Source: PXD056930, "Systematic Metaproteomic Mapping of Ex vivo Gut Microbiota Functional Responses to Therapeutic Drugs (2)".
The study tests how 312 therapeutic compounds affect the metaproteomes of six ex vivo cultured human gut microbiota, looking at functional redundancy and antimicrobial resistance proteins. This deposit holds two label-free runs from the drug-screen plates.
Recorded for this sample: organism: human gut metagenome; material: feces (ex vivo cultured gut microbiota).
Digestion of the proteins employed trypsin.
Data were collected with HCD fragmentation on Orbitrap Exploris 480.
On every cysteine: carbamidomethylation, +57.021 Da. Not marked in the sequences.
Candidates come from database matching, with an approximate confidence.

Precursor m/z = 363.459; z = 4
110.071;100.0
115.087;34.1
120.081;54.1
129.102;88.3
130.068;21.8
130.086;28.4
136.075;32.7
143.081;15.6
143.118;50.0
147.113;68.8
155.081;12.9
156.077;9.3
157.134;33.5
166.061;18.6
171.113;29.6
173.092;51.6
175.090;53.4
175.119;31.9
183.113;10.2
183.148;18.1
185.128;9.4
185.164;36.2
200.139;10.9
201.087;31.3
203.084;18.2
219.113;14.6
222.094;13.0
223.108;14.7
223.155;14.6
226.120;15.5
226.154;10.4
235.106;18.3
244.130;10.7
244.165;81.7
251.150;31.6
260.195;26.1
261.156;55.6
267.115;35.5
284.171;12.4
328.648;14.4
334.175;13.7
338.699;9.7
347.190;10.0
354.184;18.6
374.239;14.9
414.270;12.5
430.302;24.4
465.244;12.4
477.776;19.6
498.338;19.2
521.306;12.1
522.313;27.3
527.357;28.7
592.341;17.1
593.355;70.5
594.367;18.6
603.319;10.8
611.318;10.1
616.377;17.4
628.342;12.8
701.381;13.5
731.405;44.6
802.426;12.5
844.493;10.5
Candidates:
1) LHIVDHPLIEHK - weak
2) IHGEENKRLINK - very weak
More than one sequence is compatible with the scan.
Peaks accounted for under the best match:
  147.113 y1
  284.171 y2
  251.150 b2
  129.102 y1-H2O
  130.086 y1-NH3
  223.155 a2
  110.071 imm. H